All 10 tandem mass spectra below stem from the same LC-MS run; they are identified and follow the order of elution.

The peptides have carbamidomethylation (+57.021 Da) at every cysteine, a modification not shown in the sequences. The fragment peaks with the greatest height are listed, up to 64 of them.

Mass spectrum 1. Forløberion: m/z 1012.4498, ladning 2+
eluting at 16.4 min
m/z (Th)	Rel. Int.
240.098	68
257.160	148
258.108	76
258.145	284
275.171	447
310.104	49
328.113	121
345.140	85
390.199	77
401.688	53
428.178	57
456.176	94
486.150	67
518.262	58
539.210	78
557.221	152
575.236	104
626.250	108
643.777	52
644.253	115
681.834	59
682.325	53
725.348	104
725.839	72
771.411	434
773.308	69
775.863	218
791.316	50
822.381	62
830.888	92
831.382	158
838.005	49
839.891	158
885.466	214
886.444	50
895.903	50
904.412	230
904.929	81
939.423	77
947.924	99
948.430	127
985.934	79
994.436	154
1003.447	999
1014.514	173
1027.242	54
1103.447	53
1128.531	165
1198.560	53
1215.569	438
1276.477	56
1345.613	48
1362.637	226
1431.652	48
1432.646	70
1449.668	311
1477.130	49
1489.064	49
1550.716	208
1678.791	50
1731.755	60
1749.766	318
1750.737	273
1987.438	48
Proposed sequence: ESEQTSFSDQNPRQDQK
ID confidence: near certain
Precursor mass error: -1.4 ppm
Peaks accounted for:
- 240.098: internal EQ-H2O
- 257.160: y2-H2O
- 258.108: internal EQ
- 258.145: y2-NH3
- 275.171: y2
- 328.113: b3-H2O
- 345.140: internal SEQ
- 390.199: y3
- 456.176: b4-H2O
- 518.262: y4
- 557.221: b5-H2O
- 575.236: b5
- 644.253: b6-H2O
- 681.834: y11^2
- 725.348: y12^2
- 771.411: y6
- 775.863: y13^2
- 791.316: b7-H2O
- 830.888: y14-H2O^2
- 831.382: y14-NH3^2
- 839.891: y14^2
- 885.466: y7
- 895.903: y15-NH3^2
- 904.412: y15^2
- 939.423: y16-NH3^2
- 947.924: y16^2
- 948.430: y16^2 M+1
- 1003.447: p-H2O^2
- 1128.531: y9
- 1198.560: y10-NH3
- 1215.569: y10
- 1345.613: y11-NH3
- 1362.637: y11
- 1431.652: y12-H2O
- 1432.646: y12-NH3
- 1449.668: y12
- 1550.716: y13
- 1678.791: y14

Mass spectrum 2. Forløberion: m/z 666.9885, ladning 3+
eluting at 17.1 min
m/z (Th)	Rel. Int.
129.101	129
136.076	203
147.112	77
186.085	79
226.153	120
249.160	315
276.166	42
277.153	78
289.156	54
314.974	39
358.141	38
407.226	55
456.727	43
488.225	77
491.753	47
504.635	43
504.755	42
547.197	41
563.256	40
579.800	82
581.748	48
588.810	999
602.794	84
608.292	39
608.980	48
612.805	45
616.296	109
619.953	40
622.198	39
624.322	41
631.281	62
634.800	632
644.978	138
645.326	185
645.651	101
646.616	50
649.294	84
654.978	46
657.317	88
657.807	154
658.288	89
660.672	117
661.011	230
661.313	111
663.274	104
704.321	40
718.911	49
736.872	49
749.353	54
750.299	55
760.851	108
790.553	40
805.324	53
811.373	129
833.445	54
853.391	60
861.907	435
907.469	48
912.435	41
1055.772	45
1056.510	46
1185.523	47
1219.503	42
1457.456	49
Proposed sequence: YLTTNDDPPHTKPTENR
ID confidence: very likely
Precursor mass error: -0.3 ppm
Peaks accounted for:
- 136.076: imm Y
- 226.153: internal KP
- 249.160: a2
- 277.153: b2
- 289.156: y2
- 491.753: y8^2
- 579.800: y10-H2O^2
- 588.810: y10^2
- 616.296: y5
- 661.313: p-NH3^3
- 760.851: y13^2
- 805.324: b7-H2O
- 811.373: y14^2
- 853.391: y15-NH3^2
- 861.907: y15^2

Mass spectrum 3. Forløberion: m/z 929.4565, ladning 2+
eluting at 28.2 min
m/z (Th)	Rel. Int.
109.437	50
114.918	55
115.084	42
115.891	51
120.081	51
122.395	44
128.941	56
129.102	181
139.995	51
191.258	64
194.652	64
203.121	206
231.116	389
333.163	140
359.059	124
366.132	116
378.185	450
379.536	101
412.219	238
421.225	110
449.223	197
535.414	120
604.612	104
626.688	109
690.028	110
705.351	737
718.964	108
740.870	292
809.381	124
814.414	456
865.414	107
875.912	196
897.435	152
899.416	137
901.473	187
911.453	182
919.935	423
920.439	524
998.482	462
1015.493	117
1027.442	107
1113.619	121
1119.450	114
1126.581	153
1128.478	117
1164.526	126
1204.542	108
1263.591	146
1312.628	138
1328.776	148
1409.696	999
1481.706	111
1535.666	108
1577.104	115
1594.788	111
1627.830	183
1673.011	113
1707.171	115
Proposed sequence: MVFAPGEKPGNEPEEVK
ID confidence: very likely
Precursor mass error: +0.3 ppm
Peaks accounted for:
- 120.081: imm F
- 129.102: y1-H2O
- 203.121: a2
- 231.116: b2
- 378.185: b3
- 412.219: internal PGEK
- 421.225: a4
- 449.223: b4
- 705.351: y13^2
- 740.870: y14^2
- 814.414: y15^2
- 998.482: y9
- 1126.581: y10
- 1312.628: y12
- 1409.696: y13

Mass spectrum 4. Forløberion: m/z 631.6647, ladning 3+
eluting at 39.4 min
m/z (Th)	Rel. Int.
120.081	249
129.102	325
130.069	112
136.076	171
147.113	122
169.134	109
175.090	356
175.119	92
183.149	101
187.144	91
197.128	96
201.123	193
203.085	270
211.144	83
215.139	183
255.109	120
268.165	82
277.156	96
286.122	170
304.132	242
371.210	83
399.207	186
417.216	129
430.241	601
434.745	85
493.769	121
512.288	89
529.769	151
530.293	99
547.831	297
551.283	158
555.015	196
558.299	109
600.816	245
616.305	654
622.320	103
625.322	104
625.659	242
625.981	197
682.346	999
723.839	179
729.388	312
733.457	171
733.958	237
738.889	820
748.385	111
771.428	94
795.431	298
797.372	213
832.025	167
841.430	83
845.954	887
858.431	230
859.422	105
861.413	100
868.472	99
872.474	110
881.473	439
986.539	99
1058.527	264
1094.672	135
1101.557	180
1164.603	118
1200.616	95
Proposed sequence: MATLIYVDKEIGEPGTR
ID confidence: near certain
Precursor mass error: +0.5 ppm
Peaks accounted for:
- 136.076: imm Y
- 175.090: a2
- 175.119: y1
- 187.144: internal TL-CO
- 197.128: internal TL-H2O
- 203.085: b2
- 215.139: internal TL
- 277.156: internal IY
- 286.122: b3-H2O
- 304.132: b3
- 399.207: b4-H2O
- 417.216: b4
- 430.241: y4
- 493.769: y9^2
- 512.288: b5-H2O
- 551.283: y10^2
- 600.816: y11^2
- 616.305: y6
- 625.659: p-H2O^3
- 682.346: y12^2
- 729.388: y7
- 738.889: y13^2
- 795.431: y14^2
- 845.954: y15^2
- 858.431: y8
- 872.474: y16-H2O^2
- 881.473: y16^2
- 1101.557: y10
- 1164.603: b10
- 1200.616: y11

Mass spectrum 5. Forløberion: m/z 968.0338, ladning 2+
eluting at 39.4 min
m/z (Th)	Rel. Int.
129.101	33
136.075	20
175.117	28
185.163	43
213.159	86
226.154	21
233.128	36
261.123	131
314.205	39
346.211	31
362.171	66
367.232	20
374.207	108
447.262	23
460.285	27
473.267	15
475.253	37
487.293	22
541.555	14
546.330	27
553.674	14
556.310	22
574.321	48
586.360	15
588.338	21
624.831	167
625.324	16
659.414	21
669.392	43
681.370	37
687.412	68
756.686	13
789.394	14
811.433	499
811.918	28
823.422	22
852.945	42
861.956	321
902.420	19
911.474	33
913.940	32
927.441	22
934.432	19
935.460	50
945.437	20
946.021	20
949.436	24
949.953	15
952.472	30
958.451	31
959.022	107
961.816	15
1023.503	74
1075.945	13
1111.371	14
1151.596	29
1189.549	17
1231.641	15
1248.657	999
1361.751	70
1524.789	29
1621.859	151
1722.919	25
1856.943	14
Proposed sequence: LVTPYIPKAEAYESVVR
ID confidence: near certain
Precursor mass error: +0.9 ppm
Peaks accounted for:
- 136.075: imm Y
- 175.117: y1
- 185.163: a2
- 213.159: b2
- 226.154: internal PK
- 233.128: internal PY-CO
- 261.123: internal PY
- 314.205: b3
- 362.171: internal TPY
- 374.207: internal PYI
- 460.285: y4
- 475.253: internal TPYI
- 546.330: a5
- 556.310: b5-H2O
- 574.321: b5
- 624.831: y11^2
- 659.414: a6
- 669.392: b6-H2O
- 681.370: y12^2
- 687.412: b6
- 811.433: y14^2
- 823.422: y7
- 852.945: y15-H2O^2
- 861.956: y15^2
- 911.474: y16^2
- 935.460: y8-NH3
- 952.472: y8
- 959.022: p-H2O^2
- 1023.503: y9
- 1151.596: y10
- 1231.641: y11-NH3
- 1248.657: y11
- 1361.751: y12
- 1524.789: y13
- 1621.859: y14
- 1722.919: y15

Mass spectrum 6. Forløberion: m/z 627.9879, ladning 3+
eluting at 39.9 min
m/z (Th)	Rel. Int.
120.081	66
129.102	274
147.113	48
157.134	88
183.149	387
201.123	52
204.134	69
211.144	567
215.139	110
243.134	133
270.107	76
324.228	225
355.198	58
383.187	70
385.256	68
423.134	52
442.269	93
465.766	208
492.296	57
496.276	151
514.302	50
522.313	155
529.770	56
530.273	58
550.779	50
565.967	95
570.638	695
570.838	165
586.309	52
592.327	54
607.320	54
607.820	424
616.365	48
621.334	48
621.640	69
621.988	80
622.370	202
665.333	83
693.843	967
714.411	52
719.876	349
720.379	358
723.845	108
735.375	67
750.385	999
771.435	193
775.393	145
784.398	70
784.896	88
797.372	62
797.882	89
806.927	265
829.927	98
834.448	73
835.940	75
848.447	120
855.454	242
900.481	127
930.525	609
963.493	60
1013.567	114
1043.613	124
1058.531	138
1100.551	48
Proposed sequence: GDPLLGDCRSPLELSPR
ID confidence: very likely
Precursor mass error: +0.2 ppm
Peaks accounted for:
- 270.107: b3
- 324.228: internal PLL
- 496.276: b5
- 570.638: y15^3
- 607.820: y10^2
- 621.988: p-H2O^3
- 665.333: y11^2
- 693.843: y12^2
- 714.411: y6
- 750.385: y13^2
- 806.927: y14^2
- 855.454: y15^2
Further peaks fit a co-eluting peptide: ALKEPAGLHEVQDFLGR, 3+, precursor 627.34. Ions: b4 442.269, y4 492.296, y5 607.320, y6 735.375, y7 834.448, y8 963.493, y9 1100.551

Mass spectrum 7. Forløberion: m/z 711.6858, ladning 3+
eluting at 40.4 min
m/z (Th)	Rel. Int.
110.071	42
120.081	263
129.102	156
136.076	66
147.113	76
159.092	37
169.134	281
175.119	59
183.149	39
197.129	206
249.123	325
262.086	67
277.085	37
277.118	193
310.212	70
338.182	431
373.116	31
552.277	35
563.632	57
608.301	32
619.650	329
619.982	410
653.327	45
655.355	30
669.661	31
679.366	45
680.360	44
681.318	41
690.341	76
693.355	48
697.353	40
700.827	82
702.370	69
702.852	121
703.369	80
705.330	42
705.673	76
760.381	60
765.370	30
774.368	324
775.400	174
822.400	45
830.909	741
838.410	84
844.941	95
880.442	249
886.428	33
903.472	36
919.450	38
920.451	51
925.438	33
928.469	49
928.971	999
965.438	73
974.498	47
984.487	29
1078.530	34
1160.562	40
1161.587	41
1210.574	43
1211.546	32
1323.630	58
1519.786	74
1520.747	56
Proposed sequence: FEPVLFQRGSQYEVDYR
ID confidence: near certain
Precursor mass error: +1.3 ppm
Peaks accounted for:
- 120.081: imm F
- 136.076: imm Y
- 169.134: internal PV-CO
- 175.119: y1
- 197.129: internal PV
- 249.123: a2
- 277.118: b2
- 310.212: internal PVL
- 338.182: y2
- 552.277: y4
- 619.650: y15^3
- 619.982: y15^3 M+1
- 681.318: y5
- 700.827: y11^2
- 705.673: p-H2O^3
- 765.370: y12-H2O^2
- 774.368: y12^2
- 822.400: y13-NH3^2
- 830.909: y13^2
- 880.442: y14^2
- 920.451: y15-NH3^2
- 928.971: y15^2
- 984.487: y16-H2O^2

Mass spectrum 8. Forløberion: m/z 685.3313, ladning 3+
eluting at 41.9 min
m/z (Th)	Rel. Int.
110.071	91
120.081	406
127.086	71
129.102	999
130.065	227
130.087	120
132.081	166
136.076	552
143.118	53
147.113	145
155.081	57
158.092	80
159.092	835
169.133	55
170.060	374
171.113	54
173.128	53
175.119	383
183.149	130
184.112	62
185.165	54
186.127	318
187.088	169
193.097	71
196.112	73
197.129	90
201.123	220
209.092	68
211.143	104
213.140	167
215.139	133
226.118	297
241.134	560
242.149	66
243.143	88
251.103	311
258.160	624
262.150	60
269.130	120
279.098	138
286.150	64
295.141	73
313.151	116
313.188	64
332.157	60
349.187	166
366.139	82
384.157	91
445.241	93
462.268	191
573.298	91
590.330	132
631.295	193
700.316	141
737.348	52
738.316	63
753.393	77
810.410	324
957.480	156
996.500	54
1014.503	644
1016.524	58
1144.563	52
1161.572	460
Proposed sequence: WVDYSNKFGFGYQLSSR
ID confidence: near certain
Precursor mass error: +1.3 ppm
Peaks accounted for:
- 120.081: imm F
- 136.076: imm Y
- 158.092: y1-NH3
- 159.092: imm W
- 173.128: internal LS-CO
- 175.119: y1
- 201.123: internal LS
- 242.149: internal QL
- 251.103: internal YS
- 258.160: a2
- 262.150: y2
- 279.098: internal DY
- 286.150: b2
- 332.157: y3-NH3
- 349.187: y3
- 445.241: y4-NH3
- 462.268: y4
- 573.298: y5-NH3
- 590.330: y5
- 753.393: y6
- 810.410: y7
- 957.480: y8
- 996.500: y9-H2O
- 1014.503: y9
- 1144.563: y10-NH3
- 1161.572: y10

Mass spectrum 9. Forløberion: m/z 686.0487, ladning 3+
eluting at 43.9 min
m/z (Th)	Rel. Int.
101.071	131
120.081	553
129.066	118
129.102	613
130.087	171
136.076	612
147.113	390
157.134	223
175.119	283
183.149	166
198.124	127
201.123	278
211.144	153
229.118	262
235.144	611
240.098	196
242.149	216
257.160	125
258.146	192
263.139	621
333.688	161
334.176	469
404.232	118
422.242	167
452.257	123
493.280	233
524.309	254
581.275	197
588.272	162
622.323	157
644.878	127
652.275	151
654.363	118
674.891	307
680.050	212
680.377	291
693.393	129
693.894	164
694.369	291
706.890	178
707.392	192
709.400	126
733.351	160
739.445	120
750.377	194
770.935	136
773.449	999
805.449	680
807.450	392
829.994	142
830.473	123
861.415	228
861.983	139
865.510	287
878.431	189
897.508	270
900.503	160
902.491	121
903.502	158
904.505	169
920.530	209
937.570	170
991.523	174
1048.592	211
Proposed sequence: QQANRILLQLQQEAFQK
ID confidence: near certain
Precursor mass error: +0.8 ppm
Peaks accounted for:
- 101.071: a1
- 120.081: imm F
- 129.102: y1-H2O
- 130.087: y1-NH3
- 147.113: y1
- 240.098: b2-NH3
- 257.160: y2-H2O
- 258.146: y2-NH3
- 404.232: b7-NH3^2
- 422.242: y3
- 493.280: y4
- 524.309: b9-H2O^2
- 581.275: b5-NH3
- 622.323: y5
- 644.878: b11-H2O^2
- 680.050: p-H2O^3
- 680.377: p-NH3^3
- 693.393: b6-H2O
- 694.369: b6-NH3
- 709.400: b12-NH3^2
- 733.351: y6-NH3
- 750.377: y6
- 807.450: b7-NH3
- 861.415: y7-NH3
- 878.431: y7
- 900.503: y15^2
- 920.530: b8-NH3
- 937.570: b8
- 991.523: y8
- 1048.592: b9-NH3

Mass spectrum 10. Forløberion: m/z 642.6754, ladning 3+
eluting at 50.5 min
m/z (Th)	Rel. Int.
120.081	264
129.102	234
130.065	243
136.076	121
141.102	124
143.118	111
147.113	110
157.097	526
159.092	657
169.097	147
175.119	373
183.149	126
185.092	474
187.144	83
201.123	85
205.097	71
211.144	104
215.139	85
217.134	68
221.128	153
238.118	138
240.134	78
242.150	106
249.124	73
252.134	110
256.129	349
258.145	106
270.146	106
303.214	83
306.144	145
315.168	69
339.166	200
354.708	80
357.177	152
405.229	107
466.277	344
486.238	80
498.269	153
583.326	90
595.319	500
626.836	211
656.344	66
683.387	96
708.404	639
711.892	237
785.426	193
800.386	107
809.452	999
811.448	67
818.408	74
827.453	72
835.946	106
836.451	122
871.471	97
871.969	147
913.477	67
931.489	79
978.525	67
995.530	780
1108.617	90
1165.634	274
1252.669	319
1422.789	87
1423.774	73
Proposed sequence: SPATFGLSGLWTLEYKR
ID confidence: near certain
Precursor mass error: -0.2 ppm
Peaks accounted for:
- 120.081: imm F
- 136.076: imm Y
- 141.102: internal PA-CO
- 157.097: a2
- 159.092: imm W
- 169.097: internal PA
- 175.119: y1
- 185.092: b2
- 187.144: internal TL-CO
- 201.123: internal LS
- 205.097: internal FG
- 215.139: internal TL
- 221.128: internal TF-CO
- 238.118: b3-H2O
- 240.134: internal GLS-H2O
- 249.124: internal TF
- 252.134: internal PAT-H2O
- 256.129: b3
- 258.145: internal GLS
- 270.146: internal PAT
- 303.214: y2
- 306.144: internal TFG
- 315.168: internal GLSG
- 339.166: b4-H2O
- 354.708: y5^2
- 357.177: b4
- 405.229: y6^2
- 466.277: y3
- 486.238: b5-H2O
- 498.269: y7^2
- 583.326: y9^2
- 595.319: y4
- 626.836: y10^2
- 656.344: b7-H2O
- 683.387: y11^2
- 708.404: y5
- 711.892: y12^2
- 785.426: y13^2
- 800.386: b9-H2O
- 809.452: y6
- 818.408: b9
- 835.946: y14^2
- 836.451: y14^2 M+1
- 871.471: y15^2
- 871.969: y15^2 M+1
- 913.477: b10-H2O
- 931.489: b10
- 995.530: y7
- 1108.617: y8
- 1165.634: y9
- 1252.669: y10

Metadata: The data were collected using HCD fragmentation. Material: synthetic peptides.